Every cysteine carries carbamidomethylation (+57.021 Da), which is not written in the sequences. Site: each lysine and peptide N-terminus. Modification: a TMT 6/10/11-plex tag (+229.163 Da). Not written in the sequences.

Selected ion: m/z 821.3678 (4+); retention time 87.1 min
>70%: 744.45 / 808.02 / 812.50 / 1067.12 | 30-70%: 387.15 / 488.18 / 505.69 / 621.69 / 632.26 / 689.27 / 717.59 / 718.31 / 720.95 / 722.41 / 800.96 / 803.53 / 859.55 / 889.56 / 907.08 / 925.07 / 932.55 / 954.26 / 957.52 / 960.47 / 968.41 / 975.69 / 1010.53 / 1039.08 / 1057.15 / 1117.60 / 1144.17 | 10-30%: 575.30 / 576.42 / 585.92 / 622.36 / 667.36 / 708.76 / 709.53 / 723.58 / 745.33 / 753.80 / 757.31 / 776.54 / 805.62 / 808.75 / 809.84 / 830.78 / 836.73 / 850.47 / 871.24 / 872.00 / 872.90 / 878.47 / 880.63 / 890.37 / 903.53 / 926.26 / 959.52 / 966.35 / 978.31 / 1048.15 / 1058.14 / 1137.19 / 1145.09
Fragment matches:
- b17 2+, 1067.12
- b16 2+, 1010.53
- y18 2+, 889.56
- y4, 488.18
- b19-H2O 2+, 1144.17
- y7, 689.27
- y3, 387.15
- y20 2+, 975.69
- b5, 722.41
- y6, 632.26
- y21 2+, 1057.15
- y16 2+, 803.53
- b18 2+, 1117.60
- b15 2+, 954.26
- y19 2+, 925.07
- b6, 850.47
- y22 2+, 1137.19
- y5, 575.30
- y10, 978.31
- b5 13C, 723.58
What it could be:
* YGSGQQCCYTADGTQLLTADSSGGSTPDR | firm
Chemical formula: C130[13C]4H209N38[15N]O53S2 | Calculated mass: 3281.4404 Da | Precursor mass error: +0.5 ppm | Matched intensity: 38% | Cleavages seen: 18 of 28 | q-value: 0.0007 | From protein: Sushi domain-containing protein 2 (SUSD2, Q9UGT4) | Taxon: Homo sapiens | Precursor neutral mass: 3281.442 Da

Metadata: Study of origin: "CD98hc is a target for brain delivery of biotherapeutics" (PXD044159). The sample is from Homo sapiens. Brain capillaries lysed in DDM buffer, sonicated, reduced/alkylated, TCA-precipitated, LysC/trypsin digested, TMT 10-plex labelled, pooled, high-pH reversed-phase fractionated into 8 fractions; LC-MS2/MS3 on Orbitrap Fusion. Cleaved with trypsin. Fragment spectra were generated by CID and measured on Orbitrap Fusion. Expect fragment mass errors of up to 0.5 m/z.